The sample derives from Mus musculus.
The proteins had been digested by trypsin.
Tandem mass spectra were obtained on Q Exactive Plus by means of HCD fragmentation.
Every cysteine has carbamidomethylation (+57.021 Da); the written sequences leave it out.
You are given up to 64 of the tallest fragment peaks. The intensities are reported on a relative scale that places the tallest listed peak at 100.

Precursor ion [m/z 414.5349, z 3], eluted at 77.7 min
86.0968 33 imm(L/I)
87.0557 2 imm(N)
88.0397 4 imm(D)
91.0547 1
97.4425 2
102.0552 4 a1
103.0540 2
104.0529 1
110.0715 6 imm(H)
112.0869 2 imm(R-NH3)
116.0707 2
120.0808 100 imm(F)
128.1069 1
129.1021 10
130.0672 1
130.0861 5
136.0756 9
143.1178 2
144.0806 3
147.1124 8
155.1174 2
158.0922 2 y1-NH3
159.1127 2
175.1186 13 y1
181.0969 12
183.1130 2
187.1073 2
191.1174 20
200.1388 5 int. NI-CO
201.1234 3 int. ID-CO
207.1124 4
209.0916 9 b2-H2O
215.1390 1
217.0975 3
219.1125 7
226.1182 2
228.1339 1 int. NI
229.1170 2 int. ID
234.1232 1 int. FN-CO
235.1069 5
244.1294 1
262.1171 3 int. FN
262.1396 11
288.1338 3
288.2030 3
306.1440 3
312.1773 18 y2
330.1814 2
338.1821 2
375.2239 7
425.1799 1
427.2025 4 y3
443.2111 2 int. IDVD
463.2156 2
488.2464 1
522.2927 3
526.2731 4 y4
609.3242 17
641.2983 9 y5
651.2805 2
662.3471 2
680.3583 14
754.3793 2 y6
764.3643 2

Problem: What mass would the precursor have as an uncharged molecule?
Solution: Applying (m/z − 1.00728) × 3 yields 1240.583 Da.

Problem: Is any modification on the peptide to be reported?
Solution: No, none to report.

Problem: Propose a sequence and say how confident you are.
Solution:
#1 EPFNIDVDHR (secure)

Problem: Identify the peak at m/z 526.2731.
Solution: The peak at m/z 526.2731 belongs to y4, i.e. the last 4 residues (VDHR), charge 1+.